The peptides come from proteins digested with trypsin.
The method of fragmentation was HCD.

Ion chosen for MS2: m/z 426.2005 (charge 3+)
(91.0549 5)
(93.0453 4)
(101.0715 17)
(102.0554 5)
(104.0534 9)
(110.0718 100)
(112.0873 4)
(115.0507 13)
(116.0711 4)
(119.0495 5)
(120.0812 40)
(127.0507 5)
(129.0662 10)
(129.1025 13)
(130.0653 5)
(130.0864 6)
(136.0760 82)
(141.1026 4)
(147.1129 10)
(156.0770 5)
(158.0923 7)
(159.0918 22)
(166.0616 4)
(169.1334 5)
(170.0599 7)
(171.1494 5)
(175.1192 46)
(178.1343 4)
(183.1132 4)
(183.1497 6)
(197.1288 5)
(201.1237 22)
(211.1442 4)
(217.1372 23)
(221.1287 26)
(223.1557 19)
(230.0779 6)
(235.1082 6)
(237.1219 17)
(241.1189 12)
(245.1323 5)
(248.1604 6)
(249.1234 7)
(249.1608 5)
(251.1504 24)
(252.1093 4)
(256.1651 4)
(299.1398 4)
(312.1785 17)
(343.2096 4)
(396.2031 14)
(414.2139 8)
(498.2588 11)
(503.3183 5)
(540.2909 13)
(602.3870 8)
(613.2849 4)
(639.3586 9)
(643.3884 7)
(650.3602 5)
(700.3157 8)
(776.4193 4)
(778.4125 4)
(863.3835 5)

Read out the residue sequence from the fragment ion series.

Precursor m/z = 426.2005, charge = 3+, neutral mass = 1275.580 Da.

y ladder (C-terminus first), start = water + proton (19.018):
y1 175.1192: +156.1014 = R
y2 312.1785: +137.0593 = H
y3 498.2588: +186.0803 = W
y4 613.2849: +115.0261 = D
y5 700.3157: +87.0308 = S
y6 863.3835: +163.0678 = Y
Last y ion to whole peptide (MH+): 413.20 = an unread stretch

b ladder as read from the N-terminus, with a proton (1.007) as the base:
b2 251.1504: +250.1431 = a gap that fits H + L/I (order open)
b3 414.2139: +163.0635 = Y

These steps get as far as [250.1431]YYSDWHR, leaving the gaps open.

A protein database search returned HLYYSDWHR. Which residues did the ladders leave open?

- HL: calculated 250.143, observed 250.1431
Its calculated mass is 1275.579 Da, and the precursor gives 1275.580.

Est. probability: 99%
Assignments: immonium H 110.0718, immonium R-NH3 112.0873, immonium Y 136.0760, y1-NH3 158.0923, immonium W 159.0918, y1 175.1192, a2 223.1557, y3-NH3(2+) 241.1189, b2 251.1504, y2 312.1785, b3-H2O 396.2031, b3 414.2139, y3 498.2588, y4 613.2849, y5 700.3157, y6 863.3835